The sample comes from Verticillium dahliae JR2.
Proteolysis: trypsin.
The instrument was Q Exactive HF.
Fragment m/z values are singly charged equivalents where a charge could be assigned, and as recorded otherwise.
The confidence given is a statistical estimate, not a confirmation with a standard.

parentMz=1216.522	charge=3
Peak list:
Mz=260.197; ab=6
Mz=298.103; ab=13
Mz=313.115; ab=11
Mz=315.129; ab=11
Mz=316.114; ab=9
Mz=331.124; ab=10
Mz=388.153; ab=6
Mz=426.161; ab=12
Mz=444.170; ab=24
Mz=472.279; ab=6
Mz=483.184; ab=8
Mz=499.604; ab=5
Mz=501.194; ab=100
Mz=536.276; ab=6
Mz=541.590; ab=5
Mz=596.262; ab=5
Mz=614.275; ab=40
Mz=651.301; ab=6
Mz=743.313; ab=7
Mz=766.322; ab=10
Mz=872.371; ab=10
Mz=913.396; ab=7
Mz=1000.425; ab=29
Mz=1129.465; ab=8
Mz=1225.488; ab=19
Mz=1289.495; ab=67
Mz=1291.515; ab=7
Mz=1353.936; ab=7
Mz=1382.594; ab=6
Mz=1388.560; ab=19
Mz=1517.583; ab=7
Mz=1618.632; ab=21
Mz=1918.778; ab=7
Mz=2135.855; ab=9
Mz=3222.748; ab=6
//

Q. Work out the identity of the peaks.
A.
501.19 b5
1289.50 y10
614.28 b6
1000.43 y8
444.17 b4
1618.63 y13
1388.56 y11
298.10 b3-H2O
426.16 b4-H2O
315.13 int. NEA
313.12 int. DSQ-H2O
766.32 y6
872.37 b8
331.12 int. DSQ
316.11 b3
483.18 b5-H2O
1129.47 y9
1918.78 y15
743.31 b7
913.40 y7
1382.59 b13-H2O
536.28 y4
651.30 y5
260.20 y2
596.26 b6-H2O

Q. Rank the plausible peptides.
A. [Acetyl]-ADSQGLEEINEATIESNWTEVC[Carbamidomethyl]ESFDDM[Oxidation]ELK (0.99)